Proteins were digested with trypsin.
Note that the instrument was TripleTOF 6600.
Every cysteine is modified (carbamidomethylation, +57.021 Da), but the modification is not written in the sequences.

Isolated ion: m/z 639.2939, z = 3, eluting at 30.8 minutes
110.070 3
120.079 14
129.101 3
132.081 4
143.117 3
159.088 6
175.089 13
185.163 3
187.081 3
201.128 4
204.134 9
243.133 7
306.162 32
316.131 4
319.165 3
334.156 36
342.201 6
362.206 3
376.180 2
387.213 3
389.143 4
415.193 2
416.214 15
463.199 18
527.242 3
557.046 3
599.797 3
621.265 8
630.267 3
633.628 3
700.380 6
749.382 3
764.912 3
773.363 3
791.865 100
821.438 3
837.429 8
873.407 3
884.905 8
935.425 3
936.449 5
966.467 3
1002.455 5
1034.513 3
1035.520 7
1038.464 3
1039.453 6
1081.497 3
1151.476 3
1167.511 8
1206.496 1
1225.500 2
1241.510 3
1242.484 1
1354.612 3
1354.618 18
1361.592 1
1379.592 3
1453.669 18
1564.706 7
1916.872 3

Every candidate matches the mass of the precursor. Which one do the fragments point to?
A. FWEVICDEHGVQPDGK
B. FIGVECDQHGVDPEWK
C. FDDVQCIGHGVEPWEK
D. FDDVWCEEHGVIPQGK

Candidate A, FWEVICDEHGVQPDGK. Totals of matched b and y ions: 14 for A, 1 for B, 1 for C and 2 for D.

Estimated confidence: 0.99
Marked peaks: y14^2 791.865, b2 334.156, a2 306.162, b3 463.199, y13 1453.669, y4 416.214, immonium F 120.079, y2 204.134, y11^2 621.265, y8 837.429, y15^2 884.905, y14-H2O 1564.706, int EVI 342.201, int WE 316.131, y9 966.467, immonium H 110.070, y1-H2O 129.101, y11 1241.510, y3 319.165, y5-NH3 527.242, precursor-NH3^3 633.628, y10 1081.497, y12 1354.612